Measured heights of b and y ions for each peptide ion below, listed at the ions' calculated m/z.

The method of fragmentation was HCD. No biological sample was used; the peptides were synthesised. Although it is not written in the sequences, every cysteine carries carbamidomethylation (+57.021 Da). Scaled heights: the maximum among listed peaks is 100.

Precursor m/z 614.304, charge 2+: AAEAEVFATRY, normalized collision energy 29
143.081 46 b2+
182.081 3 y1+
272.124 49 b3+
338.182 8 y2+
343.161 21 b4+
378.706 1 y6++
439.230 17 y3+
443.227 1 y7++
472.204 21 b5+
478.745 1 y8++
510.267 41 y4+
523.767 1 b10++
543.267 4 y9++
571.272 10 b6+
578.785 1 y10++
657.336 100 y5+
718.341 2 b7+
756.404 61 y6+
789.378 1 b8+
885.446 49 y7+
956.484 42 y8+
1046.526 2 b10+
1085.526 15 y9+
1156.563 1 y10+

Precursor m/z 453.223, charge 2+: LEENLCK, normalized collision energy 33
147.113 30 y1+
243.134 45 b2+
307.143 84 y2+
372.177 3 b3+
420.228 25 y3+
486.219 8 b4+
534.270 38 y4+
663.313 100 y5+
792.356 81 y6+

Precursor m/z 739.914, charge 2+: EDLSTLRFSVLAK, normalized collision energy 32
147.113 79 y1+
218.150 96 y2+
245.077 39 b2+
331.234 37 y3+
358.161 9 b3+
408.217 2 b7++
430.302 5 y4+
445.193 1 b4+
517.334 5 y5+
517.821 2 y9++
525.267 9 b9++
561.338 8 y10++
574.801 7 b10++
617.880 100 y11++
631.343 3 b11++
664.403 6 y6+
675.393 17 y12++
815.426 12 b7+
820.504 8 y7+
933.588 11 y8+
962.494 6 b8+
1034.636 15 y9+
1049.526 28 b9+
1121.668 36 y10+
1148.595 94 b10+
1261.679 75 b11+
1332.716 58 b12+

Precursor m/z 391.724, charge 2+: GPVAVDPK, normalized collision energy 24
147.113 16 y1+
155.081 35 b2+
244.166 100 y2+
254.150 20 b3+
325.187 10 b4+
359.193 7 y3+
363.213 5 y7++
424.255 5 b5+
458.261 9 y4+
529.298 39 y5+
539.282 16 b6+
628.366 33 y6+
636.335 4 b7+

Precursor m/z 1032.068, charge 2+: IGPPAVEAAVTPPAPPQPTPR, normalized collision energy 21
175.119 1 y1+
268.166 1 b3+
272.172 3 y2+
365.218 2 b4+
436.255 2 b5+
470.272 6 y4+
535.324 10 b6+
664.366 6 b7+
735.404 10 b8+
792.436 35 y7+
806.441 15 b9+
863.473 1 y8+
905.509 33 b10+
947.015 37 y19++
960.526 3 y9+
975.526 1 y20++
1006.557 52 b11+
1057.579 100 y10+
1103.609 2 b12+
1158.627 38 y11+
1257.695 14 y12+
1271.699 12 b14+
1328.732 8 y13+
1399.769 7 y14+
1528.812 7 y15+
1593.864 3 b17+
1627.880 1 y16+
1795.970 1 y18+

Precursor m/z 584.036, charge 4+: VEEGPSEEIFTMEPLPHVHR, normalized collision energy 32
175.119 26 y1+
229.118 24 b2+
274.656 4 y4++
312.178 18 y2+
323.183 41 y5++
379.725 5 y6++
406.213 2 y10+++
411.246 11 y3+
415.182 6 b4+
428.251 57 y7++
492.772 7 y8++
548.305 9 y4+
558.293 27 y9++
599.267 6 b6+
608.816 41 y10++
645.358 98 y5+
659.328 2 y17+++
682.351 35 y11++
720.342 2 b19+++
728.310 14 b7+
738.893 4 y12++
758.442 6 y6+
803.414 2 y13++
855.495 100 y7+
857.352 35 b8+
970.436 12 b9+
984.537 16 y8+
1115.578 8 y9+
1117.531 2 y19++
1216.625 3 y10+

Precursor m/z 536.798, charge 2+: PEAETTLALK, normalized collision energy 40
147.113 88 y1+
227.103 100 b2+
260.197 46 y2+
298.140 42 b3+
331.234 45 y3+
427.182 20 b4+
444.318 16 y4+
488.271 13 y9++
545.366 16 y5+
629.278 13 b6+
646.413 18 y6+
742.362 7 b7+
775.456 17 y7+
846.493 42 y8+
975.536 29 y9+

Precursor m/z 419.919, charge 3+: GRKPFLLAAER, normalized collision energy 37
171.616 1 b3++
175.119 53 y1+
214.130 13 b2+
220.142 2 b4++
293.677 3 b5++
304.162 7 y2+
342.225 21 b3+
350.219 3 b6++
375.199 30 y3+
406.761 1 b7++
439.278 2 b4+
442.279 1 b8++
446.236 100 y4+
559.320 74 y5+
586.346 22 b5+
672.404 18 y6+
699.430 13 b6+
819.472 3 y7+

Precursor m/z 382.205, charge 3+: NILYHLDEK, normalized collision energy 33
147.113 61 y1+
228.134 9 b2+
252.637 4 y4++
276.155 100 y2+
321.166 69 y5++
341.218 1 b3+
391.182 51 y3+
402.698 61 y6++
459.240 17 y7++
504.266 67 y4+
641.325 60 y5+
804.389 19 y6+
917.473 2 y7+

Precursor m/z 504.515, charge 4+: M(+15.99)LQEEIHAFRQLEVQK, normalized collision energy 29
147.113 55 y1+
261.127 22 b2+
275.171 4 y2+
374.240 13 y3+
389.185 9 b3+
419.235 39 y10+++
449.210 5 b7++
456.930 55 y11+++
499.944 13 y12+++
503.282 7 y4+
524.301 26 y8++
542.958 36 y13+++
559.819 100 y9++
580.963 36 b14+++
585.644 41 y14+++
623.339 39 y15+++
628.349 68 y10++
684.891 12 y11++
749.412 24 y12++
813.934 39 y13++
821.406 10 b13++
870.941 8 b14++
877.963 6 y14++

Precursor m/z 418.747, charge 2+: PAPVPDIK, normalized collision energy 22
147.113 11 y1+
169.097 63 b2+
260.197 38 y2+
266.150 2 b3+
286.176 2 y5++
334.703 45 y6++
365.218 8 b4+
370.221 4 y7++
472.277 19 y4+
571.345 2 y5+
577.298 18 b6+
668.398 100 y6+
739.435 13 y7+

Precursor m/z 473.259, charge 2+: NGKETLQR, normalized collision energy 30
172.072 5 b2+
175.119 13 y1+
300.167 3 b3+
303.178 7 y2+
387.727 23 y6++
416.238 40 y7++
429.209 8 b4+
517.309 44 y4+
530.257 1 b5+
643.341 2 b6+
646.352 100 y5+
774.447 11 y6+
831.468 6 y7+

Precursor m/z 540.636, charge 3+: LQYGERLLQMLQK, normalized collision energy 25
147.113 6 y1+
242.150 18 b2+
275.171 1 y2+
405.213 2 b3+
430.735 1 b7++
551.306 1 b9++
579.837 2 y9++
608.348 12 y10++
616.826 2 b10++
647.354 1 y5+
673.368 1 b11++
689.879 100 y11++
753.909 21 y12++
860.462 1 b7+
1232.646 1 b10+

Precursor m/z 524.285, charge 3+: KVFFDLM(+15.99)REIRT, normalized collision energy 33
120.066 4 y1+
228.171 6 b2+
276.167 1 y2+
337.701 1 y5++
375.239 1 b3+
389.251 11 y3+
411.219 1 y6++
467.761 17 y7++
518.293 4 y4+
525.274 4 y8++
591.802 1 b9++
598.808 15 y9++
637.334 3 b5+
648.344 1 b10++
672.342 100 y10++
721.877 53 y11++